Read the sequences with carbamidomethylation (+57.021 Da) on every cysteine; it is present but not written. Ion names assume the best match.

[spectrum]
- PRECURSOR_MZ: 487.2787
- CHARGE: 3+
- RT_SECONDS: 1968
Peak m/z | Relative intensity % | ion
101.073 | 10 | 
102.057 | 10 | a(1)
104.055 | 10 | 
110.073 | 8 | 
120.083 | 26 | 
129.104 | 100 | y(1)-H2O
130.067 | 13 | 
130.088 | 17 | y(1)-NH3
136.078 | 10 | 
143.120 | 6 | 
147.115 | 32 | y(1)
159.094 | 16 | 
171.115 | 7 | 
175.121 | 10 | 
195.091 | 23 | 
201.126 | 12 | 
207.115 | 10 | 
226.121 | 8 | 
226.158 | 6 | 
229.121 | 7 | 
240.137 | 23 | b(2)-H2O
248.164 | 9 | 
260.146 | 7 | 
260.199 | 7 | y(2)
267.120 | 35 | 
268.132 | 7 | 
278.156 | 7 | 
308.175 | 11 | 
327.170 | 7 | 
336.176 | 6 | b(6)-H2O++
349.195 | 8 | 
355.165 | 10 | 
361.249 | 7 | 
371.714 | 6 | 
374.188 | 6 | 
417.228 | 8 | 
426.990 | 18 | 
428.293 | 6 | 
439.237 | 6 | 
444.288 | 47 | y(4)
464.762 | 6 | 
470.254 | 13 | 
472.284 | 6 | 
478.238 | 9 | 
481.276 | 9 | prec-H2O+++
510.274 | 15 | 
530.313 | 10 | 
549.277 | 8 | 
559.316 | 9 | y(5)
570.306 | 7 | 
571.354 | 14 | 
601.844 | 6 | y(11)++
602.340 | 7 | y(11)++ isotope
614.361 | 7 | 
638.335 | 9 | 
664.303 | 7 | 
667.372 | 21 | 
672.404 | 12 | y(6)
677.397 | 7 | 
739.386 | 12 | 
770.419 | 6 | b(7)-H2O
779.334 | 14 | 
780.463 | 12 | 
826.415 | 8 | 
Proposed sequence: EKTSKDVLDPSLK (very high)
Bond coverage: 6 of 12 | Protein: DEAD-box ATP-dependent RNA helicase CshB (cshB, A0A2R8A1F1) | Location: 389-401 | Order taken from the database: E1-K2, T3-V7, P10-S11
Apparently also in the isolation window: FSTQAYTR [z=2] - y(1) 175.121, y(3) 439.237, y(4) 510.274, y(5) 638.335, y(6) 739.386, y(7) 826.415

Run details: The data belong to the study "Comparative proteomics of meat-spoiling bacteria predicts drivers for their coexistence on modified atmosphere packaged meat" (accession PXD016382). Recorded for this sample: material: bacterial cells; medium: meat simulation medium; time: exponential growth phase. Proteins were digested with trypsin. Instrument and fragmentation method: Q Exactive HF-X, HCD.